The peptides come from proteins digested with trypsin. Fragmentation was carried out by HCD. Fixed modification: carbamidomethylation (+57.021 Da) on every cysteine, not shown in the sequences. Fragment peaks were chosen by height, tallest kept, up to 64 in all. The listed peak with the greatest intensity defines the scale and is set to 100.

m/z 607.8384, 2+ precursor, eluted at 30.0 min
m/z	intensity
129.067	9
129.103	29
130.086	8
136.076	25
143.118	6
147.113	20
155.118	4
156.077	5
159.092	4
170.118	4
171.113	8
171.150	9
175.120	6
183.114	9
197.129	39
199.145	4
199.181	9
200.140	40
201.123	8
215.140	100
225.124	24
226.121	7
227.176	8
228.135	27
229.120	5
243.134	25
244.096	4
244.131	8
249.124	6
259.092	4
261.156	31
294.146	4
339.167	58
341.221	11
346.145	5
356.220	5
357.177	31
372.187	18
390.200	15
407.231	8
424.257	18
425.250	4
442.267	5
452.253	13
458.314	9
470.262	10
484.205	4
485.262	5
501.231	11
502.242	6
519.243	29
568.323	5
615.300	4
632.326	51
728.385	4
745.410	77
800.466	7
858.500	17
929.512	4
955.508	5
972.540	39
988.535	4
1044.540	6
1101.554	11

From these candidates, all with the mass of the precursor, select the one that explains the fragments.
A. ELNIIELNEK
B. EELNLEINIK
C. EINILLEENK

C. Tally of matched b and y ions: 9 for A, 2 for B and 11 for C.

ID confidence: 0.99
Fragment annotation: {"129.103": "y_1-H2O", "130.086": "y_1-NH3", "147.113": "y_1", "199.181": "internal IL-CO", "200.140": "internal IN-CO", "215.140": "a_2", "225.124": "b_2-H2O", "227.176": "internal IL", "228.135": "internal IN", "243.134": "b_2", "244.131": "y_2-NH3", "259.092": "internal EE", "261.156": "y_2", "339.167": "b_3-H2O", "341.221": "internal INI", "356.220": "internal LLE", "357.177": "b_3", "372.187": "y_3-H2O", "390.200": "y_3", "442.267": "a_4", "452.253": "b_4-H2O", "470.262": "b_4", "485.262": "internal LLEE", "501.231": "y_4-H2O", "519.243": "y_4", "615.300": "y_5-NH3", "632.326": "y_5", "728.385": "y_6-NH3", "745.410": "y_6", "858.500": "y_7", "955.508": "y_8-NH3", "972.540": "y_8"}
Probably mixed in: LGDEDNLGLLR, charge 2, m/z 607.82; its peaks: b_2 171.113, y_1 175.120, y_7 800.466, y_8 929.512, y_9 1044.540, y_10 1101.554